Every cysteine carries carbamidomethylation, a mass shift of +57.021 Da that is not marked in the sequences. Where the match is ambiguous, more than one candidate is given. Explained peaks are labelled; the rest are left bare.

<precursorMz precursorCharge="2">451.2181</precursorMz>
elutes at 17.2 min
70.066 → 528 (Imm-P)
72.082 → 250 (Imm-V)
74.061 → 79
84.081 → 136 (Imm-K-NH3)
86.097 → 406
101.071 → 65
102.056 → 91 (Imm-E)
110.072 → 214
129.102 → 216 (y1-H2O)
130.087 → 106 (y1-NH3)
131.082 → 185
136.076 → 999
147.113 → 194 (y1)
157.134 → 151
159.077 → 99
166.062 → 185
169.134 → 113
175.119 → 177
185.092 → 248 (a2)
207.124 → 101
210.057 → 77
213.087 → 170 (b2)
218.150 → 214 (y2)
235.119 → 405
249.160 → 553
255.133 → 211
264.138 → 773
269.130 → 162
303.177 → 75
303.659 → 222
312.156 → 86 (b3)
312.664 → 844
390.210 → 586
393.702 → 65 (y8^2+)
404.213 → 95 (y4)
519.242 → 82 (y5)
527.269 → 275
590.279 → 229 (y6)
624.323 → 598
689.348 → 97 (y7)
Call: DPVADGEAK
Confidence: confident
PTMs: none; Chemical formula: C37H60N10O16; Theoretical neutral mass: 900.4189 Da; Precursor mass error: +3.1 ppm; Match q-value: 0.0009; From protein: V-type proton ATPase catalytic subunit A (vha-13, Q9XW92); Protein positions: 577-585; Measured neutral mass: 900.422 Da

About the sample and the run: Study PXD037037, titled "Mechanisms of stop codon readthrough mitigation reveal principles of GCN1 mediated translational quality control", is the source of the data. Organisms in this study: Caenorhabditis elegans and Homo sapiens. The protein sample was treated with trypsin for digestion. The spectra come from Q Exactive HF, and fragmentation was by HCD.